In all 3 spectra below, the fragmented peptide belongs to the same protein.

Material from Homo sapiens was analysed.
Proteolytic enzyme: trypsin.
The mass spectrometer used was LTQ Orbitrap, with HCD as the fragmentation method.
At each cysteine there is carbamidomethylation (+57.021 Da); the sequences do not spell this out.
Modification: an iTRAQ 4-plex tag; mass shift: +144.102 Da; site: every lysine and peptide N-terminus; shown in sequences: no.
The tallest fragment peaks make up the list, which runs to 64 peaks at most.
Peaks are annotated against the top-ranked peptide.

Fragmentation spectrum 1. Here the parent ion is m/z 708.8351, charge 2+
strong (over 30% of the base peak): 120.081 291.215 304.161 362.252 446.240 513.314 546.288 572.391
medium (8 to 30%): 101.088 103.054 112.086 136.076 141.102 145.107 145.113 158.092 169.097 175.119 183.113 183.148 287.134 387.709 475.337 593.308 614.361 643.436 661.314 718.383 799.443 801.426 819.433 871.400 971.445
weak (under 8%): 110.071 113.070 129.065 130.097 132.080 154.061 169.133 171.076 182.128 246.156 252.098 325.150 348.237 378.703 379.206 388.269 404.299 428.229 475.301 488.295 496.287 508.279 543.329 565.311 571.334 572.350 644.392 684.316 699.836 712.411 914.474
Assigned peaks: {"y1": 175.12, "y2": 304.16, "y4": 546.29, "y5": 661.31, "y7": 971.45, "b3": 446.24, "b4": 593.31, "b6": 871.40, "y1-NH3": 158.09, "y2-NH3": 287.13, "b3-H2O": 428.23, "a4": 565.31, "precursor-H2O(2+)": 699.84, "immonium R-NH3": 112.09, "immonium F": 120.08, "immonium Y": 136.08}
Top candidate: VSDFYDIEER [0.99]

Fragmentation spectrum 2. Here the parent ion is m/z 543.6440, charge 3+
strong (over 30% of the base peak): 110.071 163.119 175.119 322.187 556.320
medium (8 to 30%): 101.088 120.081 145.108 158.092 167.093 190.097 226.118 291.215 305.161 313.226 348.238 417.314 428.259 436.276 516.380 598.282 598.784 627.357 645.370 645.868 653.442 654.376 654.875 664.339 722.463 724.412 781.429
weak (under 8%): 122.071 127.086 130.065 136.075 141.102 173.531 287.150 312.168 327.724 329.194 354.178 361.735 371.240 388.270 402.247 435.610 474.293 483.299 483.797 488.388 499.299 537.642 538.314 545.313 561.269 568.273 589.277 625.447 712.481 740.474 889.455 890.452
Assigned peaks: {"y1": 175.12, "y2": 322.19, "y5": 664.34, "y7": 889.46, "b1": 417.31, "b2": 516.38, "b3": 653.44, "b4": 740.47, "b6(2+)": 483.30, "b9(2+)": 654.38, "y1-NH3": 158.09, "y2-NH3": 305.16, "b4-H2O": 722.46, "b4-H2O(2+)": 361.74, "b6-H2O(2+)": 474.29, "b7-H2O(2+)": 538.31, "b9-H2O(2+)": 645.37, "b9-NH3(2+)": 645.87, "a2": 488.39, "a3": 625.45, "a4": 712.48, "precursor-H2O(3+)": 537.64, "PQQ internal": 354.18, "immonium H": 110.07, "immonium F": 120.08, "b6(2+) isotope": 483.80}
Top candidate: KVHSPQQVDFR [0.99]

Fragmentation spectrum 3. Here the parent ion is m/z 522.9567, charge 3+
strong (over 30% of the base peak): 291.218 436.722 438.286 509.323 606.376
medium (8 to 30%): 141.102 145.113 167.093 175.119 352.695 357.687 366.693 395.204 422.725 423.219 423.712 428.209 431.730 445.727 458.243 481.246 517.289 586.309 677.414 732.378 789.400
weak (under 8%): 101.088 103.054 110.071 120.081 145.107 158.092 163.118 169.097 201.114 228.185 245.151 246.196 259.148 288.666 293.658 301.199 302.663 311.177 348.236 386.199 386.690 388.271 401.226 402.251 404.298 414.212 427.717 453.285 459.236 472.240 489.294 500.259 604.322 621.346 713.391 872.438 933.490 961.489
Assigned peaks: {"y1": 291.22, "y2": 438.29, "y3": 509.32, "y4": 606.38, "y5": 677.41, "b3": 517.29, "b3(2+)": 259.15, "b4": 604.32, "b4(2+)": 302.66, "b5": 732.38, "b5(2+)": 366.69, "b6": 789.40, "b6(2+)": 395.20, "b7(2+)": 445.73, "b8": 961.49, "b8(2+)": 481.25, "b3-NH3": 500.26, "b4-H2O": 586.31, "b4-H2O(2+)": 293.66, "b5-H2O(2+)": 357.69, "b6-H2O(2+)": 386.20, "b6-NH3(2+)": 386.69, "b7-H2O": 872.44, "b7-H2O(2+)": 436.72, "b8-H2O(2+)": 472.24, "a3": 489.29, "a8": 933.49, "AP-CO internal": 141.10, "AP internal": 169.10, "immonium F": 120.08}
Top candidate: RSESQGTAPAFK [0.99]

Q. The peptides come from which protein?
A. Myosin light chain kinase, smooth muscle (MYLK, Q15746).